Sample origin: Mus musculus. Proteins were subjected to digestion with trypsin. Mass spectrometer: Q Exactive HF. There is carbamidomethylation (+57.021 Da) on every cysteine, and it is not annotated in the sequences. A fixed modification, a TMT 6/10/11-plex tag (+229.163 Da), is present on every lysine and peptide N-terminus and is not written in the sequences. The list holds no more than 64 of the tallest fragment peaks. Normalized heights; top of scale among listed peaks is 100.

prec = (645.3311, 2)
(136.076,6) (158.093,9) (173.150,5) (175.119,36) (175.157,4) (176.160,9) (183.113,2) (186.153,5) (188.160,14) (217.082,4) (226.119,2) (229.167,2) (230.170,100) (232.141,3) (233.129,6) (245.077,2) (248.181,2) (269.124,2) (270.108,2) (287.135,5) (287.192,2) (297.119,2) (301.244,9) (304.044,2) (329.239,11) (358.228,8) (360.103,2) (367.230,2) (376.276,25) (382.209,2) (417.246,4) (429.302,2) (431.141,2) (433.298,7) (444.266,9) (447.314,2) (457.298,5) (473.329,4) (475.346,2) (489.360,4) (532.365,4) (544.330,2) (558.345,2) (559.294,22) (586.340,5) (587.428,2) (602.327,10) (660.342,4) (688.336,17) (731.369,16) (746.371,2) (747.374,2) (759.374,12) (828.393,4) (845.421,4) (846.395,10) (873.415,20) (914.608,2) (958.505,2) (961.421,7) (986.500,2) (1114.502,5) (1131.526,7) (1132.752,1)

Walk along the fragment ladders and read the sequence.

Taking the precursor at m/z 645.3311 with its charge of 2+, we get a neutral mass of 1288.648 Da.

y series, C-terminal residue first, counted from water plus a proton (19.018):
y1 175.119: +156.101 = R
y3 417.246: +242.127 = a gap that fits E + L/I (order open)
y5 602.327: +185.081 = a gap that fits A + N, or G + Q (order open)
y6 731.369: +129.042 = E
y7 846.395: +115.026 = D
y8 961.421: +115.026 = D
MH+ - last y ion: 328.23 = V with the terminal +229.16

b series | from N-terminus | start H+ (1.007):
b1 329.239: +328.232 = V with the terminal +229.16
b2 444.266: +115.027 = D
b3 559.294: +115.028 = D
b4 688.336: +129.042 = E
b5 759.374: +71.038 = A
b6 873.415: +114.041 = N
b7 986.500: +113.085 = L/I
Beyond the last b ion, up to the whole peptide (MH+, less water): 285.14 = a gap that fits E + R, or V + W (order open)

The complement of y 175.119 lies 129.04 from b 986.500: E

Assigned peptide VDDEANLER, theoretical mass 1288.646 Da. The ladders do not distinguish L from I.

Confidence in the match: 0.99
Matched peaks:
* 175.12 = y1
* 417.25 = y3
* 602.33 = y5
* 731.37 = y6
* 846.40 = y7
* 961.42 = y8
* 329.24 = b1
* 444.27 = b2
* 559.29 = b3
* 688.34 = b4
* 759.37 = b5
* 873.42 = b6
* 986.50 = b7
* 158.09 = y1-17
* 287.14 = y2-17
* 828.39 = y7-18
* 301.24 = a1
* 660.34 = a4
* 845.42 = a6
* 958.51 = a7
* 217.08 = int. DE-28
* 245.08 = int. DE
* 360.10 = int. DDE
* 431.14 = int. DDEA
* 230.17 = tag ion